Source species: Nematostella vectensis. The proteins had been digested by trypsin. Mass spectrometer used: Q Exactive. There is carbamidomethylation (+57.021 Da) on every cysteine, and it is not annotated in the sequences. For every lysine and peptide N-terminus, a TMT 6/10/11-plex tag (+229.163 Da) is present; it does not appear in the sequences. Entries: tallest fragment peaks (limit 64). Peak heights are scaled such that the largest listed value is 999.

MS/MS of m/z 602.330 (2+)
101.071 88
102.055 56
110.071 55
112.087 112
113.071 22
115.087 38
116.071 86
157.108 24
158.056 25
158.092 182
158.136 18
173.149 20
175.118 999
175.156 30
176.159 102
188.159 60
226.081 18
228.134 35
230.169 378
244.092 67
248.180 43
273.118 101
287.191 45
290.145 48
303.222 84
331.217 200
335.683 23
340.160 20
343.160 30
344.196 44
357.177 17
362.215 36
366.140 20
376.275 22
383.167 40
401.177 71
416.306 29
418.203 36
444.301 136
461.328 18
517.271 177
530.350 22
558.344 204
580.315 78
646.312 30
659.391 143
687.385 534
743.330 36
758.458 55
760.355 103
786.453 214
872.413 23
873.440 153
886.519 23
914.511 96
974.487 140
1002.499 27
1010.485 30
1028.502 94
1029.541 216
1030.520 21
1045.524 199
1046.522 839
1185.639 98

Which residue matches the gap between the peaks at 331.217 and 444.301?
The spacing comes out at 113.084. That corresponds to leucine or isoleucine (L/I), residue mass 113.084.

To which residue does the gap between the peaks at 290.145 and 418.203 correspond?
The distance between the peaks is 128.058, which fits the residue mass of glutamine (Q), 128.059.

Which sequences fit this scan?
TLNEVQDR (prob. 99%)

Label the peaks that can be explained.
101.071 [imm Q], 102.055 [imm E], 112.087 [imm R-NH3], 157.108 [y1-H2O], 158.092 [y1-NH3], 175.118 [y1], 226.081 [int. NE-H2O], 228.134 [int. LN], 230.169 [cleaved tag], 244.092 [int. NE], 273.118 [y2-NH3], 290.145 [y2], 303.222 [a1], 331.217 [b1], 343.160 [int. NEV], 357.177 [int. LNE], 401.177 [y3-NH3], 416.306 [a2], 418.203 [y3], 444.301 [b2], 517.271 [y4], 530.350 [a3], 558.344 [b3], 646.312 [y5], 659.391 [a4], 687.385 [b4], 743.330 [y6-NH3], 758.458 [a5], 760.355 [y6], 786.453 [b5], 873.440 [y7], 886.519 [a6], 914.511 [b6], 1029.541 [b7]